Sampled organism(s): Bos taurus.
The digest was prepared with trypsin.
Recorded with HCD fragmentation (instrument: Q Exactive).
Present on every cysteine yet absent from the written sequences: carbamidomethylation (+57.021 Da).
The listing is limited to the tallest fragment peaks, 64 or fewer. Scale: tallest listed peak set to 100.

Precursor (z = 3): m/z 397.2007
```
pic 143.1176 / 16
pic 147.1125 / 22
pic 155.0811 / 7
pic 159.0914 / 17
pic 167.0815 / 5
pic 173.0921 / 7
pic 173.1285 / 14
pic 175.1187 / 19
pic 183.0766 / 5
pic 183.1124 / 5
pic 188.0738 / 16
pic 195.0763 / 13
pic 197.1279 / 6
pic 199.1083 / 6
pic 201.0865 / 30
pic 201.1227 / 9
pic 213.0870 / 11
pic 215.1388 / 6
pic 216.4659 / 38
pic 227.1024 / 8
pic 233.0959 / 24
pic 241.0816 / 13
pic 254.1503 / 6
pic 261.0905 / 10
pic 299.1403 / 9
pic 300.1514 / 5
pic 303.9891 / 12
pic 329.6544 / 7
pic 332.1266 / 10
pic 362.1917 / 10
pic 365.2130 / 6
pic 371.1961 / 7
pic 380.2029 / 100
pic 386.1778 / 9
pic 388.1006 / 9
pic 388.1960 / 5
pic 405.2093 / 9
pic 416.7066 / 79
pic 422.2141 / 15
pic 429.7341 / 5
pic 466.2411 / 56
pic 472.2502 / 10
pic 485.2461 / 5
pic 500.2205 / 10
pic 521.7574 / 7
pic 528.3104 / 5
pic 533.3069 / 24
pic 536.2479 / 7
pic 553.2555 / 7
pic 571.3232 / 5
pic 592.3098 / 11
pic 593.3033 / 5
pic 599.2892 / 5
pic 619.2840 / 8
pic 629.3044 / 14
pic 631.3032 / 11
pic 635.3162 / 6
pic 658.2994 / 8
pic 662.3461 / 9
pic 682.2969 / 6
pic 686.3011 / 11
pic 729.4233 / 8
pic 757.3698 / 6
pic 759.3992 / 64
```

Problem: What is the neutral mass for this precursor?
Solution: 1188.580 Da, the result of (m/z minus 1.00728) times 3.

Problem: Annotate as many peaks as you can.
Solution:
147.1125,y(1)
533.3069,y(4)
662.3461,y(5)
759.3992,y(6)
380.2029,y(6) 2+
429.7341,y(7) 2+
261.0905,b(2)
332.1266,b(3)
371.1961,y(6)-H2O 2+
233.0959,a(2)

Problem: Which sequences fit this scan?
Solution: MEAVPETERK (prob. 99%)

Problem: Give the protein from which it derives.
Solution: (E3-independent) E2 ubiquitin-conjugating enzyme (UBE2O, F1N3I3), residues 878 to 887.